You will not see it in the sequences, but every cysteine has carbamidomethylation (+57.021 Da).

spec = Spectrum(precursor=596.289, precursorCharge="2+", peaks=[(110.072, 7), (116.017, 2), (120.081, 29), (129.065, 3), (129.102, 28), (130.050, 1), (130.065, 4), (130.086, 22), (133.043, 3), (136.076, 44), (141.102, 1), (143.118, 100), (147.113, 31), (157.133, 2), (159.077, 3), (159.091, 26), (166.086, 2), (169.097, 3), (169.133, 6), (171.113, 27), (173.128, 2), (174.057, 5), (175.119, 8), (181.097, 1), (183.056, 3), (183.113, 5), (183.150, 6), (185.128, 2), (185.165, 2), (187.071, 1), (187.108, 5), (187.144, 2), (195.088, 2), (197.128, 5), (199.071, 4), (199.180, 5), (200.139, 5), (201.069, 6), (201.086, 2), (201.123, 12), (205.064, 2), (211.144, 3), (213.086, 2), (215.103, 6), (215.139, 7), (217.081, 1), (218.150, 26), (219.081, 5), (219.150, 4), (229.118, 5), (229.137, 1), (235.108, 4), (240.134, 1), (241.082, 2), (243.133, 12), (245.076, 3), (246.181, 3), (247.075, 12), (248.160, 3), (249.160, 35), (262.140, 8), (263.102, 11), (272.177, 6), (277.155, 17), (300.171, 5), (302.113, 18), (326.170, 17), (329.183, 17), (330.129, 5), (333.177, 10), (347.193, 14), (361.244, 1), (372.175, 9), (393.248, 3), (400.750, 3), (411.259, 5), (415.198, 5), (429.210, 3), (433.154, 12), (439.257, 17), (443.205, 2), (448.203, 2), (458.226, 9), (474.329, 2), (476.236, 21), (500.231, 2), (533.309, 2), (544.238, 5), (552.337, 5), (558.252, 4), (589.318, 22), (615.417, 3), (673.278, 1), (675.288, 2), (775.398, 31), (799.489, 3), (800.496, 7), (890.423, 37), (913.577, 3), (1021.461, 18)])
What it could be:
* GLMDWLEEAK, firm, 99%
Chemical formula: C53H82N12O17S
Theoretical neutral mass: 1190.5642 Da
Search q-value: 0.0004
Neutral mass: 1190.563 Da
Termini: one end was not made by the enzyme
Fragment matches: 143.118 a2; 890.423 y7; 147.113 y1; 775.398 y6; 129.102 y1-H2O; 171.113 b2; 218.150 y2; 159.091 imm. W; 589.318 y5; 130.086 y1-NH3; 476.236 y4; 1021.461 y8; 302.113 int. DW; 329.183 y3-H2O; 347.193 y3; 433.154 int. MDW; 201.123 y2-NH3; 243.133 int. LE; 247.075 int. MD; 458.226 y4-H2O; 372.175 int. LEE; 215.139 int. LE-CO; 272.177 int. WL-CO; 219.081 int. MD-CO; 544.238 int. DWLE; 415.198 int. DWL; 330.129 int. EEA; 200.139 y2-H2O; 300.171 int. WL; 558.252 int. WLEE; 429.210 int. WLE; 201.086 int. EA

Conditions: Species listed for the study: Spodoptera frugiperda and Trichoplusia ni. Conditions of this sample: strain: Sf21; material: cells; extract: tryptic peptides, high pH reversed-phase prefractionated; method: MaxQuant Andromeda peak list, HCD FTMS. The proteins underwent trypsin digestion. Processing: isotope clusters collapsed and converted to charge 1; other peaks left as measured.